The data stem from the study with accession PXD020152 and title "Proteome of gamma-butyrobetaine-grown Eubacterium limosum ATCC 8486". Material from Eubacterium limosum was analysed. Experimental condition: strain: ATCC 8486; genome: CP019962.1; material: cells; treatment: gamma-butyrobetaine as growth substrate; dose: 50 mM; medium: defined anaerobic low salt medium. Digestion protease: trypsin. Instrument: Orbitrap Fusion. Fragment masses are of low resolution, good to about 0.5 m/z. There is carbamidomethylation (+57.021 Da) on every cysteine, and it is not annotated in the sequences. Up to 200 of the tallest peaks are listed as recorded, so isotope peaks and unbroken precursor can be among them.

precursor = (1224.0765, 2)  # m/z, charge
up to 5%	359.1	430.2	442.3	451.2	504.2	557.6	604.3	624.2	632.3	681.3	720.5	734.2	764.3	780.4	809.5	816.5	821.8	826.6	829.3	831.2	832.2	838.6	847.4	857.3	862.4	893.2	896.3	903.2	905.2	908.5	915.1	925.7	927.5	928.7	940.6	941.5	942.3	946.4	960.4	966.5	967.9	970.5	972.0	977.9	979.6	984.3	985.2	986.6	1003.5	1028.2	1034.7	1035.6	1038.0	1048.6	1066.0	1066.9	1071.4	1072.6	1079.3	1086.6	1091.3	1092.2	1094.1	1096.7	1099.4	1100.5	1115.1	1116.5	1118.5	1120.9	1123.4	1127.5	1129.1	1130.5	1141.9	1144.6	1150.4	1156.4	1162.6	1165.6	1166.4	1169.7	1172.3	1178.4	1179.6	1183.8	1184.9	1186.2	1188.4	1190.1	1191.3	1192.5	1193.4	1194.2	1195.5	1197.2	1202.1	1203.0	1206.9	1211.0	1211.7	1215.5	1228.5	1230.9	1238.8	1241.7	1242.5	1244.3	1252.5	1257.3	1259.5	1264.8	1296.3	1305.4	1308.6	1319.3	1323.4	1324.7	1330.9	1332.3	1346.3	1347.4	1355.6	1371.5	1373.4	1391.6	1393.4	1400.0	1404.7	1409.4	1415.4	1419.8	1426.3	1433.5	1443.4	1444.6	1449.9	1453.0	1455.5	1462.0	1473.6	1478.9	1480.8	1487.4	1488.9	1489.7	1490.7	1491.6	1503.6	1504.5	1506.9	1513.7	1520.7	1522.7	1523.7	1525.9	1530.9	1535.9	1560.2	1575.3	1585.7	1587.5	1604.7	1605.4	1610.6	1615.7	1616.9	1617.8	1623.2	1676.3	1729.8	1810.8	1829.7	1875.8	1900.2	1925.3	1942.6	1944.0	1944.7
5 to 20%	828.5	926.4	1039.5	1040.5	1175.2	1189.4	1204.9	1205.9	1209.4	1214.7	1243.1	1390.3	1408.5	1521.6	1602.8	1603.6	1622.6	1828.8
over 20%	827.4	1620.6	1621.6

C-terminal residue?
The residue is lysine (K).

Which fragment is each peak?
{"430.2": "y(4)", "827.4": "y(8)", "926.4": "y(9)", "1039.5": "y(10)", "1324.7": "y(13)", "1616.9": "y(15)", "1828.8": "y(17)", "1150.4": "y(21)++", "831.2": "b(7)", "1408.5": "b(12)", "1521.6": "b(13)", "1620.6": "b(14)", "1602.8": "b(14)-H2O", "828.5": "y(8) isotope", "927.5": "y(9) isotope", "1040.5": "y(10) isotope", "1409.4": "b(12) isotope", "1522.7": "b(13) isotope", "1617.8": "y(15) isotope", "1621.6": "b(14) isotope", "1829.7": "y(17) isotope"}

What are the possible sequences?
FDEINPDEYDGILVPGGWAPDK, 0.99

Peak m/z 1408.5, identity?
m/z 1408.5 corresponds to b(12), i.e. the first 12 residues (FDEINPDEYDGI), charge 1+.